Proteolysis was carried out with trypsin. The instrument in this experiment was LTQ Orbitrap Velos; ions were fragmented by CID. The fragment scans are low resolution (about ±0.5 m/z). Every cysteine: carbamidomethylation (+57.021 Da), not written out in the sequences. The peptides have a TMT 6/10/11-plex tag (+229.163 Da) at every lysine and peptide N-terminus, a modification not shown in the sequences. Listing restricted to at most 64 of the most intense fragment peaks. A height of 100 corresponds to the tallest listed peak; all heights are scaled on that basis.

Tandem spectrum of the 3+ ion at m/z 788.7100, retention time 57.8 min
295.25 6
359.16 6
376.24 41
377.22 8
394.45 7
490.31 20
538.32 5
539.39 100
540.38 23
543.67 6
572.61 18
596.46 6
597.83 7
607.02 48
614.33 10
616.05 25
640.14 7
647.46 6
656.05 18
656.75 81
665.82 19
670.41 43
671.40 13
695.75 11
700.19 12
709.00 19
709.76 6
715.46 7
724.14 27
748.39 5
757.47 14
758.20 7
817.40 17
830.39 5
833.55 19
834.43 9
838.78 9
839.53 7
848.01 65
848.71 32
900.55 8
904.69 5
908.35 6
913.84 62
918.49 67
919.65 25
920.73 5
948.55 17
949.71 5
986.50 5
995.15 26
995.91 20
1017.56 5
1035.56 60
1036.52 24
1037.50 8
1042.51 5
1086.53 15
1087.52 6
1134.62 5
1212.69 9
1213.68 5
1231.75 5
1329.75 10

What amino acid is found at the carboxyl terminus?
Lysine, i.e. K.

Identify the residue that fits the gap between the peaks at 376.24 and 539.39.
The interval measures 163.15 and matches tyrosine (Y), residue mass 163.06.

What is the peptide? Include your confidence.
  EMPDDTPAGSVSDYMYK [99%]

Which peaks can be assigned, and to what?
539.39 -> y2 | 918.49 -> b6 | 848.01 -> b14^2 | 913.84 -> b15^2 | 1035.56 -> y6 | 607.02 -> b10-H2O^2 | 670.41 -> y3 | 376.24 -> y1 | 724.14 -> y11^2 | 995.15 -> b16^2 | 616.05 -> b10^2 | 919.65 -> b6 M+1 | 1036.52 -> y6 M+1 | 540.38 -> y2 M+1 | 490.31 -> b2 | 833.55 -> y4 | 709.00 -> b12^2 | 572.61 -> b9^2 | 948.55 -> y5 | 817.40 -> b5 | 1086.53 -> b8 | 757.47 -> b13-H2O^2 | 671.40 -> y3 M+1 | 1329.75 -> b11 | 834.43 -> y4 M+1 | 377.22 -> y1 M+1 | 640.14 -> y9^2 | 1087.52 -> b8 M+1 | 949.71 -> y5 M+1 | 1134.62 -> y7 | 1017.56 -> y6-H2O

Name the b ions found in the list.
b2, b5, b6, b8, b9, b10, b11, b12, b14, b15 and b16.

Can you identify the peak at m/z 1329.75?
You are looking at b11 at m/z 1329.75, which corresponds to the first 11 residues (EMPDDTPAGSV), charge 1+.

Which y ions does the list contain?
y1, y2, y3, y4, y5, y6, y7, y9 and y11.